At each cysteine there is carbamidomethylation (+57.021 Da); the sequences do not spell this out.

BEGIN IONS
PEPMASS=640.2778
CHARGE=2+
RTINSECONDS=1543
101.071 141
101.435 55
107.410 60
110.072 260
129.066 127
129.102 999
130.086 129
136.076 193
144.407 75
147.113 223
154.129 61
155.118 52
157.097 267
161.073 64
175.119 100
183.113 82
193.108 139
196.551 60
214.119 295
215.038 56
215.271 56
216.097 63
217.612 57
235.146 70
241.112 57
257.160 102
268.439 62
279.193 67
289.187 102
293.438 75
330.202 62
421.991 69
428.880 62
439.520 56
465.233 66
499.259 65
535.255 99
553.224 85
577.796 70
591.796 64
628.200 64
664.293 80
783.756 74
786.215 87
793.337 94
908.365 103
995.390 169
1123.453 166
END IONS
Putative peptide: GVGASDEEMDAAK
Confidence: confident
Lower-ranked matches: n/a
PTMs: none
Chemical formula: C50H82N14O23S
Theoretical neutral mass: 1278.5398 Da
Mass error: +1.0 ppm
Explained intensity: 55%
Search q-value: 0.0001
Organism: Sparus aurata
Measured neutral mass: 1278.541 Da
Marked peaks:
129.102 → a2+
214.119 → b3+
157.097 → b2+
147.113 → y1+
995.390 → y9+
1123.453 → y11+
101.071 → int GA-CO
130.086 → y1-NH3+
129.066 → int GA
908.365 → y8+
289.187 → y3+
535.255 → y5+
793.337 → y7+
553.224 → y11-H2O++
664.293 → y6+
216.097 → int GAS

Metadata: Taxonomy: Sparus aurata. Sample details: material: liver; trial: net handling; time: 45 days. The enzyme used for digestion was trypsin. The instrument used was Q Exactive.